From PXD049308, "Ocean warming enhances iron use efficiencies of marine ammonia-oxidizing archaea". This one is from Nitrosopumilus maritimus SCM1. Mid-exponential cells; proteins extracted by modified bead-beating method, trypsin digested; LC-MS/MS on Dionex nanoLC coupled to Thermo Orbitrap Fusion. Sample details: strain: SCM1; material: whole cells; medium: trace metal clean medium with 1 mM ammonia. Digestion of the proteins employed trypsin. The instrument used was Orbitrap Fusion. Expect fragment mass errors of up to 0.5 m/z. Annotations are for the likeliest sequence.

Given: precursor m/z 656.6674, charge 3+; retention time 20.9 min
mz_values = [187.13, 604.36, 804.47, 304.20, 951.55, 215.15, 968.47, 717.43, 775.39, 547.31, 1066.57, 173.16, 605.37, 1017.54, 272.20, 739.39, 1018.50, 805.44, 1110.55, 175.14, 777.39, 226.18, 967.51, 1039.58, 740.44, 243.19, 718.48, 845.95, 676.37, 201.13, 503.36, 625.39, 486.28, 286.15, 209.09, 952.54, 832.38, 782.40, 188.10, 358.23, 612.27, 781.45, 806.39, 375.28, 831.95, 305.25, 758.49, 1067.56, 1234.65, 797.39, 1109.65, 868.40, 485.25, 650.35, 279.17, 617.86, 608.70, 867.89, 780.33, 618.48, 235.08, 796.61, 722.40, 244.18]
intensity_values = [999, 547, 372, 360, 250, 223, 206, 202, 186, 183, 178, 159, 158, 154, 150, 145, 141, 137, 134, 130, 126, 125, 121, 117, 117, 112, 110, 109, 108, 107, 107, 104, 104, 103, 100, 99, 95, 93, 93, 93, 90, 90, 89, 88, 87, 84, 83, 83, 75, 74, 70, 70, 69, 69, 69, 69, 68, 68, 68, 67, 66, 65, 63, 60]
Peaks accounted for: 604.36 y5 | 804.47 y7 | 304.20 b6-H2O^2+ | 951.55 y8 | 215.15 a2 | 717.43 y6 | 1066.57 y9 | 605.37 y5 iso1 | 1017.54 b9 | 739.39 b7 | 805.44 y7 iso1 | 226.18 b2-NH3 | 243.19 b2 | 718.48 y6 iso1 | 503.36 y4 | 625.39 b6 | 486.28 y4-NH3 | 952.54 y8 iso1 | 358.23 y3-NH3 | 375.28 y3 | 758.49 y13^2+ | 1067.56 y9 iso1 | 1234.65 b11-NH3 | 797.39 b14^2+ | 485.25 y4-H2O | 722.40 b7-NH3
ID: NKPIATNYDFSITQNNK
Probability correct: 0.99
Modifications: none
Chemical formula: C86H134N24O29
Calculated mass: 1966.9749 Da
Error: +2.8 ppm
Intensity explained: 46%
Bonds covered: 11 of 16
From protein: Secreted periplasmic Zn-dependent protease (Nmar_1647, A9A1M8)
Location: 367-383
Protein's organism: Nitrosopumilus maritimus
Observed mass: 1966.980 Da